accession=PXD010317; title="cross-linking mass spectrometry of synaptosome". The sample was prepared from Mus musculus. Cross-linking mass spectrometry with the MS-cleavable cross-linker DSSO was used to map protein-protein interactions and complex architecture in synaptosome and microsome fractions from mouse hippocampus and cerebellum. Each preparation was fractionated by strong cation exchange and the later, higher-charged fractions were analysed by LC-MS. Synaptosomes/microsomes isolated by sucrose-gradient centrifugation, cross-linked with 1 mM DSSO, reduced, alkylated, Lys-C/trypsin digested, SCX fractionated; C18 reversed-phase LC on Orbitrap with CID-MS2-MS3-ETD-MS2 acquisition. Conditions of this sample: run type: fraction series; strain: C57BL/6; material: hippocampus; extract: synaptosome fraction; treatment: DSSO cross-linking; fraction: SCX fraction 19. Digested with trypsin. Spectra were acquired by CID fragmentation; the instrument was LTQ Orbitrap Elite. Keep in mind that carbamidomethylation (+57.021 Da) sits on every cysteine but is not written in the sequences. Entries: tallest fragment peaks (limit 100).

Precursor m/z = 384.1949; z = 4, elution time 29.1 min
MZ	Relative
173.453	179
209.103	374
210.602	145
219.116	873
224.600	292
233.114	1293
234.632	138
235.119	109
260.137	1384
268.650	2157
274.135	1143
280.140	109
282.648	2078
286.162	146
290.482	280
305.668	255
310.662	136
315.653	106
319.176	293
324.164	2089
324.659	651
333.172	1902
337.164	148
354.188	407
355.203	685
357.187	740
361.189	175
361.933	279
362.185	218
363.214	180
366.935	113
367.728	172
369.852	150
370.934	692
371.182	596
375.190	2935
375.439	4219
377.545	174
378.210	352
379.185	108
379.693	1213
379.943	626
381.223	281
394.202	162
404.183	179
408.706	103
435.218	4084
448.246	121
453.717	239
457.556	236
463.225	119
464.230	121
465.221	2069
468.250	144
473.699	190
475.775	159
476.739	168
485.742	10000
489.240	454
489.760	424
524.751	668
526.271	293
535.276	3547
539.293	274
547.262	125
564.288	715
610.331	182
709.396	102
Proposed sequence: AHAGQVTCVAASPHK
Confidence: 0.99
Elemental formula: C64H104N22O20S; Error: -0.8 ppm; Share of listed intensity explained: 68%; Bonds covered: 12 of 14; Protein match: Methylosome protein WDR77 (Wdr77, Q99J09); Organism: Mus musculus; Precursor neutral mass: 1532.750 Da; Order taken from the database: A1-H2, P13-H14
Marked peaks: 381.22 is y3; 234.63 is y4^2; 539.29 is y5; 610.33 is y6; 305.67 is y6^2; 709.40 is y7; 355.20 is y7^2; 435.22 is y8^2; 290.48 is y8^3; 485.74 is y9^2; 324.16 is y9^3; 535.28 is y10^2; 357.19 is y10^3; 209.10 is b2; 280.14 is b3; 337.16 is b4; 465.22 is b5; 233.11 is b5^2; 564.29 is b6; 282.65 is b6^2; 333.17 is b7^2; 463.23 is b14^3; 363.21 is y3-H2O; 476.74 is y9-H2O^2; 526.27 is y10-H2O^2; 224.60 is b5-NH3^2; 547.26 is b6-NH3; 274.14 is b6-NH3^2; 324.66 is b7-NH3^2; 404.18 is b8-H2O^2; 453.72 is b9-H2O^2; 489.24 is b10-H2O^2; 524.75 is b11-H2O^2; 379.69 is parent-H2O^4; 379.94 is parent-NH3^4; 235.12 is int PH